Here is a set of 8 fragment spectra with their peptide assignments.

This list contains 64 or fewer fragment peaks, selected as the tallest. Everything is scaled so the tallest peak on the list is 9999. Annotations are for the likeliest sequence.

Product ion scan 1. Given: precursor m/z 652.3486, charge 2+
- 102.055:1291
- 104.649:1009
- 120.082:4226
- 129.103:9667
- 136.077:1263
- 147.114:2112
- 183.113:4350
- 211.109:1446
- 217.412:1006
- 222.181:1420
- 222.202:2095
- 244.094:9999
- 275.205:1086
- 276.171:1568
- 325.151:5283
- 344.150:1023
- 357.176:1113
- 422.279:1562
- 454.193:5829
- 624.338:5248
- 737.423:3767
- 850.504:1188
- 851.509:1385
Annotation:
* 244.094 = int NE
* 129.103 = y1-H2O
* 454.193 = b4
* 325.151 = b3
* 624.338 = y5
* 183.113 = a2
* 120.082 = imm(F)
* 737.423 = y6
* 147.114 = y1
* 276.171 = int FK
* 422.279 = y3
* 211.109 = b2
* 102.055 = imm(E)
* 850.504 = y7
* 357.176 = int NEL
* 275.205 = y2
ID: (-17.03)-QVNELISDFKK - secure
Molecular formula: C59H94N14O19; Calculated mass: 1302.6820 Da; Error: +0.5 ppm; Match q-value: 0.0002; Organism: Sordaria macrospora; Observed mass: 1302.683 Da

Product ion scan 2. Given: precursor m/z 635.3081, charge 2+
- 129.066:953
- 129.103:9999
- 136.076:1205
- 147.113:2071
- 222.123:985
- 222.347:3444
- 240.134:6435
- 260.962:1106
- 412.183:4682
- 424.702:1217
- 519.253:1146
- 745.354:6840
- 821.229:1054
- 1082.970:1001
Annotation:
* 129.103 = y1-H2O
* 745.354 = y6
* 240.134 = b2
* 412.183 = b4
* 147.113 = y1
* 519.253 = y4
* 222.123 = b2-H2O
ID: (-17.03)-QKGDLPEGWEK - secure
Molecular formula: C57H84N14O19; Calculated mass: 1268.6037 Da; Error: -1.6 ppm; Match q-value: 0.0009; Organism: Sordaria macrospora; Observed mass: 1268.602 Da

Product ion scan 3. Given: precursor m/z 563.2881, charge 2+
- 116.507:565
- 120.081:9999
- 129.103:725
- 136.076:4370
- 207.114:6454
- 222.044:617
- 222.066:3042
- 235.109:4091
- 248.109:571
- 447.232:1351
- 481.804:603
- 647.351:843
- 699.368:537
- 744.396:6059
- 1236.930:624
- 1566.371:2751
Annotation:
* 120.081 = imm(F)
* 207.114 = a2
* 744.396 = y7
* 136.076 = imm(Y)
* 235.109 = b2
* 447.232 = y4
* 647.351 = y6
ID: AYFPSISANR - probable
Molecular formula: C51H76N14O15; Calculated mass: 1124.5615 Da; Error: +0.2 ppm; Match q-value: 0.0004; Organism: Sordaria macrospora; Observed mass: 1124.562 Da

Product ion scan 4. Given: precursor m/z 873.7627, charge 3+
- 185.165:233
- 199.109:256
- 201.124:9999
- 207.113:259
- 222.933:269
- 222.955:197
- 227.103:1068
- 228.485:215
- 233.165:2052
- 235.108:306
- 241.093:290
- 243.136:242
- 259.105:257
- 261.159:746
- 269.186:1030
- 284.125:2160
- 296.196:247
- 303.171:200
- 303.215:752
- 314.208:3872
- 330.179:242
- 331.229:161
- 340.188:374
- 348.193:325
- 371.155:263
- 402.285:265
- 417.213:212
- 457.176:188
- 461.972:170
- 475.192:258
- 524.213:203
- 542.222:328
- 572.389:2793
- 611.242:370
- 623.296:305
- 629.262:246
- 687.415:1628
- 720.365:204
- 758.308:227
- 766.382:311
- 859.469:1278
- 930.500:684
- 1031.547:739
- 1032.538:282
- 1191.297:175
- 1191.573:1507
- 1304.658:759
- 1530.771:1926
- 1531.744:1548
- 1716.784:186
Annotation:
* 201.124 = b2
* 314.208 = b3
* 572.389 = y5
* 284.125 = int PGE
* 233.165 = int IF-CO
* 1530.771 = y14
* 687.415 = y6
* 1191.573 = y11
* 859.469 = y8
* 227.103 = int EP
* 1304.658 = y12
* 303.215 = y2
* 261.159 = int IF
* 1031.547 = y10
* 930.500 = y9
* 340.188 = int PEI
* 348.193 = int IFS
* 235.108 = int FS
* 402.285 = y3
* 371.155 = int SPGE
* 207.113 = int FS-CO
* 259.105 = int SGGG
* 199.109 = int EP-CO
* 296.196 = b3-H2O
* 243.136 = int EI
* 330.179 = int IFS-H2O
ID: TVIFSGGGSPGEPEIC(+57.02)TAGDDGLVKR - probable
Molecular formula: C111H179N31O40S; Calculated mass: 2618.2646 Da; Error: +0.6 ppm; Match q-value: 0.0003; Organism: Sordaria macrospora; Observed mass: 2618.266 Da

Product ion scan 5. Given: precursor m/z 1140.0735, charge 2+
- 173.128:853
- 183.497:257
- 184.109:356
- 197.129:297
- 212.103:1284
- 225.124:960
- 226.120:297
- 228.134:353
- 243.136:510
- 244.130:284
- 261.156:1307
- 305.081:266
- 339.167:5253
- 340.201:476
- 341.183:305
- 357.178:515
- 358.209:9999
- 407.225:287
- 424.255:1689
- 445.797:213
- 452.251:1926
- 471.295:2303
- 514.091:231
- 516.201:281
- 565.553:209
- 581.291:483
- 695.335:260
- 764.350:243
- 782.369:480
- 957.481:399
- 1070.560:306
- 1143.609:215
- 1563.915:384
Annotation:
* 358.209 = y3
* 339.167 = b3
* 471.295 = y4
* 452.251 = b4
* 424.255 = a4
* 261.156 = y2
* 212.103 = int PN
* 225.124 = b2
* 357.178 = int NLE
* 243.136 = int LE
* 581.291 = b5
* 782.369 = b7
* 340.201 = y3-H2O
* 957.481 = y8
* 184.109 = int PN-CO
* 228.134 = int LN
* 1070.560 = y9
* 341.183 = y3-NH3
* 197.129 = a2
* 244.130 = y2-NH3
* 695.335 = b6
* 764.350 = b7-H2O
ID: (-17.03)-QLNLENSAQDLLDEEILPNK - secure
Molecular formula: C98H159N25O37; Calculated mass: 2278.1329 Da; Error: -0.2 ppm; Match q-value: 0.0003; Organism: Sordaria macrospora; Observed mass: 2278.132 Da

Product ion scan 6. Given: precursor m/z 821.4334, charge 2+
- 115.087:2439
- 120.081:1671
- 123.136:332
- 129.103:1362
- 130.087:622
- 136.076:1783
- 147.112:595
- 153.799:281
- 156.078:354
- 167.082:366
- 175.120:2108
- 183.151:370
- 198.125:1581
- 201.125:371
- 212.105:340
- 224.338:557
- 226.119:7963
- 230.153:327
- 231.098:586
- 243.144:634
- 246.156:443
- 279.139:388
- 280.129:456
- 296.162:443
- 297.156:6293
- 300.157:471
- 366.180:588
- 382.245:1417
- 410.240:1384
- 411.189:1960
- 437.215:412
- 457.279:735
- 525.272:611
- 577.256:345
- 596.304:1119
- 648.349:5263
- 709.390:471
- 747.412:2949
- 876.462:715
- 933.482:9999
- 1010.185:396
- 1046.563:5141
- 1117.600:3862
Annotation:
* 933.482 = y9
* 226.119 = int PQ
* 297.156 = int PQA
* 648.349 = y6
* 1046.563 = y10
* 1117.600 = y11
* 747.412 = y7
* 175.120 = y1
* 136.076 = imm(Y)
* 198.125 = int PQ-CO
* 410.240 = int LPQA
* 596.304 = b6
* 876.462 = y8
* 525.272 = b5
* 709.390 = b7
* 300.157 = b3
* 246.156 = y2
ID: ADLPQALGEVPAAYAR - secure
Molecular formula: C73H116N20O23; Calculated mass: 1640.8522 Da; Error: +0.0 ppm; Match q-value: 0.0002; Organism: Sordaria macrospora; Observed mass: 1640.852 Da

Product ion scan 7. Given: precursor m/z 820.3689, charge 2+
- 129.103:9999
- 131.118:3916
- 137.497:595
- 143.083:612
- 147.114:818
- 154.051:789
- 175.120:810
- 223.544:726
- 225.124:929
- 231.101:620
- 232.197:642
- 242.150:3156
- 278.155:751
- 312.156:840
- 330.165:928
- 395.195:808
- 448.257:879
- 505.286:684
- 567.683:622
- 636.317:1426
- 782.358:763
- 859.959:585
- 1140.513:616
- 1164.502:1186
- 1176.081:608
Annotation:
* 129.103 = y1-H2O
* 242.150 = b2
* 636.317 = y6
* 1164.502 = y12
* 225.124 = b2-NH3
* 448.257 = y4
* 312.156 = b3-NH3
* 147.114 = y1
* 278.155 = y2
* 505.286 = y5
ID: LQSM(+15.99)GGGNQDMGGLMK - probable
Molecular formula: C64H110N20O24S3; Calculated mass: 1638.7164 Da; Error: +4.2 ppm; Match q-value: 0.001; Organism: Sordaria macrospora; Observed mass: 1638.723 Da

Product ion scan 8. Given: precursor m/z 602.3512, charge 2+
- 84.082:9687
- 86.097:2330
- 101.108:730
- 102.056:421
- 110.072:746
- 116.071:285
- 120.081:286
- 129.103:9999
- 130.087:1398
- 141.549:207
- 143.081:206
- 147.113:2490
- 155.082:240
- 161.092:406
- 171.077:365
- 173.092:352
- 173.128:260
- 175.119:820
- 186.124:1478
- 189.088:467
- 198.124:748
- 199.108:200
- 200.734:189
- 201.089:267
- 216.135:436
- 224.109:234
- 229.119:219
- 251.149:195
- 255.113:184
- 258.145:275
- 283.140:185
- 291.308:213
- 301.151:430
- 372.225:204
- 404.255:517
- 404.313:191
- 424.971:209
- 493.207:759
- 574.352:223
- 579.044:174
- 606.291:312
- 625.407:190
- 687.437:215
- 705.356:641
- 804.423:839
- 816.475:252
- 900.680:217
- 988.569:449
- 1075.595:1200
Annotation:
* 129.103 = y1-H2O
* 84.082 = imm(K-NH3)
* 147.113 = y1
* 86.097 = imm(L/I)
* 130.087 = y1-NH3
* 1075.595 = y11
* 198.124 = b2-H2O
* 101.108 = a1
* 404.255 = y4
* 988.569 = y10
* 216.135 = b2
* 102.056 = imm(E)
* 258.145 = int VTG
* 816.475 = y8
* 574.352 = y6
* 687.437 = y7
* 199.108 = b2-NH3
ID: KSTAELAVTGVK - secure
Molecular formula: C52H94N14O18; Calculated mass: 1202.6871 Da; Error: +0.7 ppm; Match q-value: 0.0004; Organism: Sordaria macrospora; Observed mass: 1202.688 Da

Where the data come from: Biological source: Sordaria macrospora. The digestion used trypsin. These spectra were measured on Q Exactive HF. Fragments with a clear isotope pattern were recalculated as singly charged ions.